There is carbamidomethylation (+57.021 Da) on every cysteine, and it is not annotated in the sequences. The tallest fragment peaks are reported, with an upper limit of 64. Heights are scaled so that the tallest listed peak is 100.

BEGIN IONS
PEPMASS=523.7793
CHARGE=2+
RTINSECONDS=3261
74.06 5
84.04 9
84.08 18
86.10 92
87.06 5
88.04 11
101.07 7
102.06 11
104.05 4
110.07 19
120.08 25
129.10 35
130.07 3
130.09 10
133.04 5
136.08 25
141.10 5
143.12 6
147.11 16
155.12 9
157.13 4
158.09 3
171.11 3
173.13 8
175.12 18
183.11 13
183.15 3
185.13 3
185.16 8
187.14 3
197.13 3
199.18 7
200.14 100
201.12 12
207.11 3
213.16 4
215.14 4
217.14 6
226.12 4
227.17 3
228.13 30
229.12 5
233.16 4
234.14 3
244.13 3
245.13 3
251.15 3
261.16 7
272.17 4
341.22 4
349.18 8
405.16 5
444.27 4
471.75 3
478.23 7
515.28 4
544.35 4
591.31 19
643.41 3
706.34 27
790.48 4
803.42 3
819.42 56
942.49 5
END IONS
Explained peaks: {"175.12": "y1 +R", "349.18": "y3 +SS", "478.23": "y4 +E", "591.31": "y5 +L", "706.34": "y6 +D", "819.42": "y7 +L", "228.13": "b2 +NI", "341.22": "b3 +L", "158.09": "y1-17", "87.06": "a1", "200.14": "a2", "199.18": "int. IL-28", "227.17": "int. IL", "84.04": "imm. E-18", "86.10": "imm. L/I", "88.04": "imm. D", "102.06": "imm. E"}
Interpretation: NILDLESSR
P(correct): 99%
Modifications: none
Chemical formula: C43H75N13O17
Monoisotopic mass: 1045.5404 Da
Precursor error: +3.5 ppm
Backbone bonds with an ion: 6 of 8
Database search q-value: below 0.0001
Precursor neutral mass: 1045.544 Da
Residues the ladder does not order: N1-I2

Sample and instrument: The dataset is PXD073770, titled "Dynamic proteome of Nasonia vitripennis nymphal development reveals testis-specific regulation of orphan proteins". Source species: Nasonia vitripennis. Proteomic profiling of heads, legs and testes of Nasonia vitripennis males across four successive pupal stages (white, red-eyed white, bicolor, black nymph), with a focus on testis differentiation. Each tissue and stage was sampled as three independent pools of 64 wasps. Proteolysis: trypsin. Spectra from Q Exactive HF.